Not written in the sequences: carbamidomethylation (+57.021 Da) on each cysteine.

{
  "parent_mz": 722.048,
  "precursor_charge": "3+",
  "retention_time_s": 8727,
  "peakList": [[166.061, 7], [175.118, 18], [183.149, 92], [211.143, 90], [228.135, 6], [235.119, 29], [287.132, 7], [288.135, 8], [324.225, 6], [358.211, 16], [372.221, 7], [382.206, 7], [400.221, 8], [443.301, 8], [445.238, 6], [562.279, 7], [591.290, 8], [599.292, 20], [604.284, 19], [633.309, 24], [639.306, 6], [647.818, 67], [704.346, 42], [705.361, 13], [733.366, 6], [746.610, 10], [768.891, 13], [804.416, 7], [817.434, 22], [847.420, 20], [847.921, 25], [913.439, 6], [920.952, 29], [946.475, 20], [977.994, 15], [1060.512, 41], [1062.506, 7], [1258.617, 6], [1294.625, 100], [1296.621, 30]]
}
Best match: LPLFSAAGLPHNEIAAQVCR
Probability: 99%
Could also be: -
PTMs: only the fixed ones | Calculated monoisotopic mass: 2163.1259 Da | Share of listed intensity explained: 79% | Bonds covered: 12 of 19 | Neutral mass: 2163.122 Da | Residues whose order the peaks leave open: L1-P2, S5-L9, Q17-C19
Fragment assignments: y1 (175.118), a2 (183.149), b2 (211.143), internal QV (228.135), internal PH (235.119), internal SAAG (287.132), b3 (324.225), internal PLF (358.211), y4 (562.279), internal PHNEI (591.290), y10++ (599.292), y5 (633.309), y11-NH3++ (639.306), y11++ (647.818), y6 (704.346), y7 (817.434), y16++ (847.420), y16++ isotope (847.921), y17++ (920.952), y8 (946.475), y9 (1060.512), y11 (1294.625)

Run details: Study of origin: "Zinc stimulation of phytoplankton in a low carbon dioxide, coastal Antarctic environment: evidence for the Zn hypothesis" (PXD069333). The protease used was trypsin. The spectra were recorded on Orbitrap Fusion.